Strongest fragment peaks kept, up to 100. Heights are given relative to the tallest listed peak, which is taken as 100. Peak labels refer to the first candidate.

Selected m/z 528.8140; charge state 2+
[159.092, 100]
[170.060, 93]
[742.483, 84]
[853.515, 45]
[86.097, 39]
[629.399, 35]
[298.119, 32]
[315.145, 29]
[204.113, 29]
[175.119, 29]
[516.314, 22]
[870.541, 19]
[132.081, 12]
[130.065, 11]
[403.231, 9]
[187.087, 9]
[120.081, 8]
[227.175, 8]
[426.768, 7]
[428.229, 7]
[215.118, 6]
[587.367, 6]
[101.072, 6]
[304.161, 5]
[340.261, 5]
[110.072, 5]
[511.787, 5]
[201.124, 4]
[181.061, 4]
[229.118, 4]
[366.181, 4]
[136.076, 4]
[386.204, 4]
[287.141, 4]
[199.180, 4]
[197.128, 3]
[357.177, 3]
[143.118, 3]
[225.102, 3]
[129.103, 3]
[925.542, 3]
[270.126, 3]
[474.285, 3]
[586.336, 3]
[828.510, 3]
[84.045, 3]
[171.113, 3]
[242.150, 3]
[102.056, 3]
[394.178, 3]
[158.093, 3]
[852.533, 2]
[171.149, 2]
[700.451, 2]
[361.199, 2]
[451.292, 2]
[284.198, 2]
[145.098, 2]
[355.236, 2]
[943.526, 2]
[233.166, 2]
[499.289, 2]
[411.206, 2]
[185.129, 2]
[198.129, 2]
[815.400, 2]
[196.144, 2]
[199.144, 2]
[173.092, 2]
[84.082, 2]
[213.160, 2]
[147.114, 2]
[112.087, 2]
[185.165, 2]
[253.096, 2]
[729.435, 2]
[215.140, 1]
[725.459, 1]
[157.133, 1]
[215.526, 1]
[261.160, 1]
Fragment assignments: {"175.119": "y1 +R", "304.161": "y2 +E", "403.231": "y3 +V", "516.314": "y4 +L", "629.399": "y5 +L", "742.483": "y6 +L", "870.541": "y7 +Q", "315.145": "b2 +WQ", "428.229": "b3 +L", "158.093": "y1-17", "386.204": "y3-17", "499.289": "y4-17", "725.459": "y6-17", "852.533": "y7-18", "853.515": "y7-17", "426.768": "y7-18^2", "298.119": "b2-17", "411.206": "b3-17", "185.165": "LV-28 internal", "199.180": "LL-28 internal", "201.124": "VE-28 internal", "213.160": "LV internal", "227.175": "LL internal", "229.118": "VE internal", "242.150": "QL internal", "340.261": "LLL internal", "355.236": "QLL internal", "84.045": "Imm-E-18", "86.097": "Imm-L/I", "101.072": "Imm-Q", "102.056": "Imm-E", "112.087": "Imm-R-17", "159.092": "Imm-W"}
Candidates, best first: {"WQLLLVER": "99%"}
PTMs: none
Molecular formula: C50H81N13O12
Precursor error: +0.6 ppm
Share of listed intensity explained: 65%
Cleavages seen: 7 of 7
Observed mass: 1055.613 Da
Residues whose order the peaks leave open: none

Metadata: The sample was sourced from Frankia alni ACN14a. For digestion, trypsin was used. Instrument: Q Exactive.